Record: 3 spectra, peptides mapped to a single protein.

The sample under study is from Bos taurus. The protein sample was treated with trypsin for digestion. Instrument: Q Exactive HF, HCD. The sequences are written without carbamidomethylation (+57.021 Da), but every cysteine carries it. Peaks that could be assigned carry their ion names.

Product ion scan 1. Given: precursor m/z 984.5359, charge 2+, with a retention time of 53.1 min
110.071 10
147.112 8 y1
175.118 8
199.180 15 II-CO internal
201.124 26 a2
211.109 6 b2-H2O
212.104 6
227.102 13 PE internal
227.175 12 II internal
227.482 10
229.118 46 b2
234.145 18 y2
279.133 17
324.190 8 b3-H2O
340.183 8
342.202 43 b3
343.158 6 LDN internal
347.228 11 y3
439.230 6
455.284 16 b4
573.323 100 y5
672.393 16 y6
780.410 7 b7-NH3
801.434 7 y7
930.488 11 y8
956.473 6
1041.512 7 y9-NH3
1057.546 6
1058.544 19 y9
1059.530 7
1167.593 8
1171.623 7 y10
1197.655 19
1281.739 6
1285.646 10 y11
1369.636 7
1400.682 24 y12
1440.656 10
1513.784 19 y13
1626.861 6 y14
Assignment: EVIILDNLQEEVPEISK (prob. 0.99)

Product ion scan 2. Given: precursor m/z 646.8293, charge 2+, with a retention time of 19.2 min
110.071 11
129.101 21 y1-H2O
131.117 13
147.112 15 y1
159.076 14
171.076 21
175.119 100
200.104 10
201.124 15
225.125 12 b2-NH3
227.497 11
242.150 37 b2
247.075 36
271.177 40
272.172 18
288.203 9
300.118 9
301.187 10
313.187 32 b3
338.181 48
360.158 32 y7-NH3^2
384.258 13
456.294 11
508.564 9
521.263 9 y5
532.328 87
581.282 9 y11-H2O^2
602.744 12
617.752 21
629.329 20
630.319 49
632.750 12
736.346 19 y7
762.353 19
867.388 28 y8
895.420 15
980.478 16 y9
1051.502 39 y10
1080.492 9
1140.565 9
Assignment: IQAIMSQAESSK (prob. 0.99)

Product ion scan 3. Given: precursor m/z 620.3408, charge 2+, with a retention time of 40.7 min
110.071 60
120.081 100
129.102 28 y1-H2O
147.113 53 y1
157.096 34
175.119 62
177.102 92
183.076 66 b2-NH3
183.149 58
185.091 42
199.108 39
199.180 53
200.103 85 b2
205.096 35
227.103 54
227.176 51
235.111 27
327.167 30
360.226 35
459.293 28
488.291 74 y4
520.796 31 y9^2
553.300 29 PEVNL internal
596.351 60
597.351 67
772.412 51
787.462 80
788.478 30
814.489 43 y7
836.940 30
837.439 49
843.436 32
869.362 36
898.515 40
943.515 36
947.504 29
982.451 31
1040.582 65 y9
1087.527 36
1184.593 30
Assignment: AQPEVNLPLMK (prob. 0.99)

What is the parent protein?
Nesprin-2 (SYNE2, F1MF78).